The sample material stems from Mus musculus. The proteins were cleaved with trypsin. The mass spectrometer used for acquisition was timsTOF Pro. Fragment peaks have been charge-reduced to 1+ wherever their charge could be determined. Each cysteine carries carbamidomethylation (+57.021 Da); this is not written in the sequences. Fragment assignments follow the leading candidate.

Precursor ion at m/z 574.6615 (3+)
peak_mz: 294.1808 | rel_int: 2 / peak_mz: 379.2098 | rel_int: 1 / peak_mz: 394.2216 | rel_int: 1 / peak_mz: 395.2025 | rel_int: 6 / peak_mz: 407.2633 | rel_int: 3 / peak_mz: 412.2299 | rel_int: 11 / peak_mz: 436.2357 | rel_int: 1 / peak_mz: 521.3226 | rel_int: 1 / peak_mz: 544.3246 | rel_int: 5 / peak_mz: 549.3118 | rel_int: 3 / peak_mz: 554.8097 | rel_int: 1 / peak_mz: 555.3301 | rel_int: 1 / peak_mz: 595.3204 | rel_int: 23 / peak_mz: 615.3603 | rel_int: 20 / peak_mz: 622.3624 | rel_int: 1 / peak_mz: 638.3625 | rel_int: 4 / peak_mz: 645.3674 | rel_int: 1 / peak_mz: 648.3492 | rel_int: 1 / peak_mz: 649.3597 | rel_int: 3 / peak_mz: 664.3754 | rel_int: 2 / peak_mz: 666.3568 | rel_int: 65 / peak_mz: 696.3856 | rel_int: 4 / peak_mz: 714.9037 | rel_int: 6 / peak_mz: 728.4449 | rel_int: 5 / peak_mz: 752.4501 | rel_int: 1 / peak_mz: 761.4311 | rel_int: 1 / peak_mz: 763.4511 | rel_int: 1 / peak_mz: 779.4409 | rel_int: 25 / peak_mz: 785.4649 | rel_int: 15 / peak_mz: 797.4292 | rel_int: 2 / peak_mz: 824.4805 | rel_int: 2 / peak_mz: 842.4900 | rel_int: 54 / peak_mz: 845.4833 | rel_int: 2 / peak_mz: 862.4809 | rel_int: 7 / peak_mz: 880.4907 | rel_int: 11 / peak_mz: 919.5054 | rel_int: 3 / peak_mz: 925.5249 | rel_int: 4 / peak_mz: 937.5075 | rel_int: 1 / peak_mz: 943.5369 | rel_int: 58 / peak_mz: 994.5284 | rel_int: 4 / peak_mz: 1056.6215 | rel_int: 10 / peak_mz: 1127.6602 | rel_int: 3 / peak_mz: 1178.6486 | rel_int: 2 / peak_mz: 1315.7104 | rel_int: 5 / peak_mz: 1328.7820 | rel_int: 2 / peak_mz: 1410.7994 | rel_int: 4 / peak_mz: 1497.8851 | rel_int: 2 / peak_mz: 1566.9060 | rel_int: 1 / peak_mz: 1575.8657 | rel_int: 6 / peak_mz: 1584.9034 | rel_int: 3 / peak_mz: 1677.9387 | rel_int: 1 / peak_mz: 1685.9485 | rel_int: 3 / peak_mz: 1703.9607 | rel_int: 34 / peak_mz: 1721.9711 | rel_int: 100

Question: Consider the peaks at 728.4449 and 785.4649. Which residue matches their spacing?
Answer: The peaks are 57.0200 apart, matching glycine (G) with residue mass 57.0215.

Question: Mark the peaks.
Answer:
y2 294.1808
y3 407.2633
y4 544.3246
y5 615.3603
y6 728.4449
y7 785.4649
y8 842.4900
y9 943.5369
y10 1056.6215
y11 1127.6602
y14 1497.8851
y15 1584.9034
b4 395.2025
b5 595.3204
b6 666.3568
b7 779.4409
b8 880.4907
b9 937.5075
b10 994.5284
b12 1178.6486
b13 1315.7104
b14(2+) 714.9037
b15 1575.8657
y9-18 925.5249
y11-18(2+) 555.3301
y15-18 1566.9060
b6-18 648.3492
b7-18 761.4311
b8-18 862.4809
b9-18 919.5054
b13-18(2+) 649.3597
b14-18 1410.7994
a6 638.3625
precursor 1721.9711
int GIAH 379.2098

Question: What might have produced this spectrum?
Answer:
1. HSAVK[Lactyl]ALTGGIAHLFK	0.90

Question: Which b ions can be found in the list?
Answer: b4, b5, b6, b7, b8, b9, b10, b12, b13, b14 and b15.

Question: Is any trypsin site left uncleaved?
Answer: None present.

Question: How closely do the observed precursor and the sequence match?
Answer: The mass error is +0.1 ppm, as the calculated m/z is 574.6614.

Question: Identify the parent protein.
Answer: Dihydrolipoyl dehydrogenase, mitochondrial (Dld, O08749), residues 128 to 143.